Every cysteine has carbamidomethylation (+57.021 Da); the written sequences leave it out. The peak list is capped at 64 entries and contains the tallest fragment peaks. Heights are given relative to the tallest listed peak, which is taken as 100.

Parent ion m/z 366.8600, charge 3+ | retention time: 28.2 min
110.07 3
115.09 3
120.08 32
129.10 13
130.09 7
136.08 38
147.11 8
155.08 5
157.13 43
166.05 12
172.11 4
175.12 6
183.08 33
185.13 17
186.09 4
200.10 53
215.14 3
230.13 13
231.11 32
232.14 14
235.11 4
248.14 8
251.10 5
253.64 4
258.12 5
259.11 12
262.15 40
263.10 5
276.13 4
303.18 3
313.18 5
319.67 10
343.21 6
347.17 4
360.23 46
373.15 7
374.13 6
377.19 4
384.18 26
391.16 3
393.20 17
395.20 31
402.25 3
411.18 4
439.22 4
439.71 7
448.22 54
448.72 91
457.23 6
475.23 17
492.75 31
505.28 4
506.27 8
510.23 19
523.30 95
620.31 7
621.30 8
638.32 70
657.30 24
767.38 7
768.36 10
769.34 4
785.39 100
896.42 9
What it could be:
1. LAQFDYGRK as its M+1 isotope (90%)
PTMs: none | Molecular formula: C50H76N14O14 | Calculated monoisotopic mass: 1096.5665 Da | Neutral mass: 1097.558 Da (M+1 peak)
Explained peaks: 120.08 imm. F, 129.10 y1-H2O, 130.09 y1-NH3, 136.08 imm. Y, 147.11 y1, 157.13 a2, 172.11 y3-NH3++, 185.13 b2, 200.10 internal AQ, 235.11 internal FD-CO, 248.14 internal QF-CO, 253.64 y4-NH3++, 262.15 y4++, 263.10 internal FD, 276.13 internal QF, 313.18 b3, 319.67 y5++, 343.21 y3-NH3, 347.17 internal AQF, 360.23 y3, 377.19 internal YGR, 391.16 internal QFD, 393.20 y6++, 448.22 y7-H2O++, 448.72 y7-NH3++, 457.23 y7++, 492.75 y8++, 505.28 y4-H2O, 506.27 y4-NH3, 523.30 y4, 620.31 y5-H2O, 621.30 y5-NH3, 638.32 y5, 767.38 y6-H2O, 785.39 y6, 896.42 y7-NH3

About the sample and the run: The sample originates from Homo sapiens. The peptides result from digestion with trypsin. MS2 fragmentation method: HCD.